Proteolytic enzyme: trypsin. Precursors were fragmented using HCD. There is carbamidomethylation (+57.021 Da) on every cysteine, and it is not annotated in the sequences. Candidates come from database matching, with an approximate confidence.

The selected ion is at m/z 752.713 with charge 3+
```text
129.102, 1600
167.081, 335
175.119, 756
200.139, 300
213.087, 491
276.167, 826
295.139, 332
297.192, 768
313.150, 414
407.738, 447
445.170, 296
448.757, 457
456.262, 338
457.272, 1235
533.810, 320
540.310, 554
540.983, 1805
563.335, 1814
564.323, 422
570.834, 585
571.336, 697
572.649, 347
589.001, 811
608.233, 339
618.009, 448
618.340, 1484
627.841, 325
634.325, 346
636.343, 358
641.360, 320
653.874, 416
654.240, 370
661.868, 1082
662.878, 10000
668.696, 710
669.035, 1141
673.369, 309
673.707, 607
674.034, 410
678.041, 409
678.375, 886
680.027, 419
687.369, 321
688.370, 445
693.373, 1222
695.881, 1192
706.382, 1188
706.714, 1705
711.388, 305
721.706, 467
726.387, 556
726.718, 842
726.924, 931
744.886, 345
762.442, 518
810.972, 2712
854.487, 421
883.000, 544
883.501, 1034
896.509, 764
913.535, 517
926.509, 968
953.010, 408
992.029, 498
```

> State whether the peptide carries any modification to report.
Yes, report oxidation on M3.

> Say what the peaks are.
y12++ 662.878 | y15++ 810.972 | y5 563.335 | y8++ 457.272 | y17++ isotope 883.501 | y18++ 926.509 | y13++ 726.924 | int PAK 297.192 | y8-NH3 896.509 | y1 175.119 | y10++ isotope 571.336 | y10++ 570.834 | y17++ 883.000 | y14++ 762.442 | y8 913.535 | y8-NH3++ 448.757 | y18+++ 618.009 | y16++ 854.487 | y12-H2O++ 653.874 | int PSQ 313.150 | int PSQ-H2O 295.139 | int AK 200.139

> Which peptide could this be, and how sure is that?
CPM(ox)SGSPAKPSQVPPRPPPPR
Reliability: fairly confident, 90%